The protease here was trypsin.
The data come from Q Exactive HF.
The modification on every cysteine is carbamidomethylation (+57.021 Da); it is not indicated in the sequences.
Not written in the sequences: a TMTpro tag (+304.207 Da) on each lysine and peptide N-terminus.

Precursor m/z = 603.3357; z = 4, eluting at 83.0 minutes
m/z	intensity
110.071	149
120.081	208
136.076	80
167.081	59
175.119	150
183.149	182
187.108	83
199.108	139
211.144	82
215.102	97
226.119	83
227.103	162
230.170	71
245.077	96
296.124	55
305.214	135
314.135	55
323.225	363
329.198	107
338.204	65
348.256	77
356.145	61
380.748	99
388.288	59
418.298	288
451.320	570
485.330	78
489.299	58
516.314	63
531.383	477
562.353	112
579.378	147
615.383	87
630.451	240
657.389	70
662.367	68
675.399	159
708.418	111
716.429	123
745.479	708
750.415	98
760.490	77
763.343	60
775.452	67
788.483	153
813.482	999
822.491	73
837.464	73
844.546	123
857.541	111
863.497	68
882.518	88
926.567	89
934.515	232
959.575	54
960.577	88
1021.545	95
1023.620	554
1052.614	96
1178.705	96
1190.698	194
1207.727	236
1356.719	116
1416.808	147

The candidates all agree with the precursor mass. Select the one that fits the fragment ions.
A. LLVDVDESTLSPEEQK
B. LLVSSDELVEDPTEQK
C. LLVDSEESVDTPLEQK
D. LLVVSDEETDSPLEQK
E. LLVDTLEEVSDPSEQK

LLVDVDESTLSPEEQK, candidate A. b and y ions with a match: 12 for A, 7 for B, 7 for C, 6 for D and 7 for E.

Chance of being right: 0.99
Peak assignments: b_4 = 745.48; y_1 = 451.32; b_2 = 531.38; b_1 = 418.30; b_3 = 630.45; y_5 = 934.52; y_2 = 579.38; intact tag = 305.21; b_5 = 844.55; y_2-NH3 = 562.35; y_3 = 708.42; y_6 = 1021.55; y_4 = 837.46; int PEE = 356.15; int SPE = 314.14; int SPE-H2O = 296.12; b_6 = 959.58